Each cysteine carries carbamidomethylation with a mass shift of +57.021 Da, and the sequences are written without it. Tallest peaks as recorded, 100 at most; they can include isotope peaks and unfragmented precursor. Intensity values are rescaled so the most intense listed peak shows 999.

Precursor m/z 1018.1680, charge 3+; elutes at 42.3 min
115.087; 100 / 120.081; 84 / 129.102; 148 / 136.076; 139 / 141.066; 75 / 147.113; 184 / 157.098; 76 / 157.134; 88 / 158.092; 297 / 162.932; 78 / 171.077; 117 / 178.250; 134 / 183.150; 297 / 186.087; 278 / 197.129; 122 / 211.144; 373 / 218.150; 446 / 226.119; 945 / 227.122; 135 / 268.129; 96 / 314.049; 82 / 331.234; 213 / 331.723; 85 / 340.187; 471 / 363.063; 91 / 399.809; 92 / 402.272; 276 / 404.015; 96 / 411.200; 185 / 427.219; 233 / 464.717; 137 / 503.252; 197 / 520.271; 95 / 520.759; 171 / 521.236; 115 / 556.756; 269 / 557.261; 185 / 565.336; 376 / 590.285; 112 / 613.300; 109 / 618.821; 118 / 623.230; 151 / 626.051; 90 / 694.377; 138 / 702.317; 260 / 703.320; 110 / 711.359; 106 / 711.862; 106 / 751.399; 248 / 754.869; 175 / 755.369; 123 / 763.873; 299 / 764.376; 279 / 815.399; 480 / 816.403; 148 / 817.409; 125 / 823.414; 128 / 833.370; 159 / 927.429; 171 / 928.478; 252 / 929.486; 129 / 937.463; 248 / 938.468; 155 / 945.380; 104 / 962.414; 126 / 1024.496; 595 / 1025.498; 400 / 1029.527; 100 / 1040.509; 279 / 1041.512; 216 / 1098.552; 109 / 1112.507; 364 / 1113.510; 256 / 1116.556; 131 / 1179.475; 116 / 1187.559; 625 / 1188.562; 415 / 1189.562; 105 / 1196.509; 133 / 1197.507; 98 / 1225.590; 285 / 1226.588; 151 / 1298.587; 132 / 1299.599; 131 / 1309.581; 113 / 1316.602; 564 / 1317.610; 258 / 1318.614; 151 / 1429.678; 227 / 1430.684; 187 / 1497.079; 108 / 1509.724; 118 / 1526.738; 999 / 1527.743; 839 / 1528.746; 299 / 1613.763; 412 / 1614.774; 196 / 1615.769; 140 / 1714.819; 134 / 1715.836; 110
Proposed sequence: NAPQPM[+15.9949]KEEALLTSPLEYSNEEYAIAK
Match confidence: high
Other possibilities: none
PTMs: oxidation on M6
Elemental formula: C134H210N32O47S
Calculated mass: 3051.4747 Da
Matched intensity: 69%
Bond coverage: 20 of 26
Protein: GDP-L-fucose synthase (fcl, A0AAJ3RS56)
Species: Prevotella intermedia
Observed mass: 3051.482 Da
Order not fixed by the main ion series: N1-A2, P3-Q4, P5-E9
Fragment annotation:
mz,ion
129.10,y1-18
136.08,immonium Y
147.11,y1
158.09,a2
183.15,PL-28 internal
186.09,b2
211.14,PL internal
218.15,y2
226.12,PQ internal
227.12,PQ internal 13C
331.23,y3
340.19,PLE internal
402.27,y4
411.20,b4
427.22,SPLE internal
503.25,PLEY internal
521.24,b9^2
556.76,b10^2
557.26,b10^2 13C
565.34,y5
590.29,PLEYS internal
613.30,b11^2
694.38,y6
702.32,PM[+15.9949]KEEA internal
703.32,PM[+15.9949]KEEA internal 13C
711.36,b13-18^2
711.86,b13-18^2 13C
754.87,b14-18^2
755.37,b14-18^2 13C
763.87,b14^2
764.38,b14^2 13C
823.41,y7
937.46,y8
938.47,y8 13C
1024.50,y9
1025.50,y9 13C
1112.51,b10
1113.51,b10 13C
1187.56,y10
1188.56,y10 13C
1189.56,y10 13C2
1225.59,b11
1226.59,b11 13C
1298.59,y11-18
1299.60,y11-18 13C
1316.60,y11
1317.61,y11 13C
1318.61,y11 13C2
1429.68,y12
1430.68,y12 13C
1509.72,b14-17
1526.74,precursor^2
1613.76,y14
1614.77,y14 13C
1615.77,y14 13C2
1714.82,y15
1715.84,y15 13C

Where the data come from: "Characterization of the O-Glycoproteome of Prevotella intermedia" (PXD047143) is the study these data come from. Material from Prevotella intermedia ATCC 25611 = DSM 20706 was analysed. Sample details: strain: ATCC 25611. Protease for the digest: trypsin. The mass spectrometer was Orbitrap Fusion Lumos.